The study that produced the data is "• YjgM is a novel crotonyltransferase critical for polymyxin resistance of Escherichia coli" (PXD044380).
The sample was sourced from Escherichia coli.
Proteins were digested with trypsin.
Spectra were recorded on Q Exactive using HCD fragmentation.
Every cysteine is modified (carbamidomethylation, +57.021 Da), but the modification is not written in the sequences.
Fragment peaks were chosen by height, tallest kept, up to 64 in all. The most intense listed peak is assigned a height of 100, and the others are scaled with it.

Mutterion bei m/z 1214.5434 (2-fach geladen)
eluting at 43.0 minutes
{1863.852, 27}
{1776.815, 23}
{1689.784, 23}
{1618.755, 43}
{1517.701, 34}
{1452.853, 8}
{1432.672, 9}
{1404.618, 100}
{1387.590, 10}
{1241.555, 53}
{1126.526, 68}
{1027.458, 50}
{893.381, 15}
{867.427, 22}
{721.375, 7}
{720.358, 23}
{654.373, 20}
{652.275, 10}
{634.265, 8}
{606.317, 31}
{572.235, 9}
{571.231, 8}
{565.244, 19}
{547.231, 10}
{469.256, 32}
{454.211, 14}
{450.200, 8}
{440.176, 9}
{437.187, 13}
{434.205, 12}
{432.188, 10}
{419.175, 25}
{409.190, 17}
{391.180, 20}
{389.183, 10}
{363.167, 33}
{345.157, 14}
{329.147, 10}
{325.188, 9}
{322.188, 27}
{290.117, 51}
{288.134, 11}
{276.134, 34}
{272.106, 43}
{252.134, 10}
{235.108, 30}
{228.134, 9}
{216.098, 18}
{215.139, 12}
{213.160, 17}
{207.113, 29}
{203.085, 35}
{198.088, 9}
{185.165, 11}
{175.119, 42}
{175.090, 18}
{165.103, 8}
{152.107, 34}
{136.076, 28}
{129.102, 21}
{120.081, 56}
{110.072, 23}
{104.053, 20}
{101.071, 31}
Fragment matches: 175.119 y1 | 322.188 y2 | 469.256 y3 | 606.317 y4 | 720.358 y5 | 867.427 y6 | 1027.458 y7 | 1126.526 y8 | 1241.555 y9 | 1404.618 y10 | 1517.701 y11 | 1618.755 y12 | 1689.784 y13 | 1776.815 y14 | 1863.852 y15 | 203.085 b2 | 290.117 b3 | 437.187 b4 | 565.244 b5 | 652.275 b6 | 1387.590 y10-NH3 | 272.106 b3-H2O | 419.175 b4-H2O | 547.231 b5-H2O | 634.265 b6-H2O | 893.381 b9-H2O | 175.090 a2 | 409.190 a4 | 198.088 QS-H2O internal | 207.113 SF-CO internal | 215.139 TI internal | 216.098 QS internal | 235.108 SF internal | 276.134 FQ internal | 345.157 SFQ-H2O internal | 363.167 SFQ internal | 434.205 ASFQ internal | 450.200 SFQS internal | 101.071 imm. Q | 104.053 imm. M | 110.072 imm. H | 120.081 imm. F | 136.076 imm. Y
Best match: MASFQSSATIYDVCFNHFFR, near certain
Calculated monoisotopic mass: 2427.0776 Da | Mass error: -2.2 ppm | Intensity explained: 82% | Bond coverage: 18 of 19 | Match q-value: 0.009 | Protein: Pyruvate dehydrogenase E1 component (aceE, P0AFG9) | Protein positions: 108-127 | Neutral mass: 2427.072 Da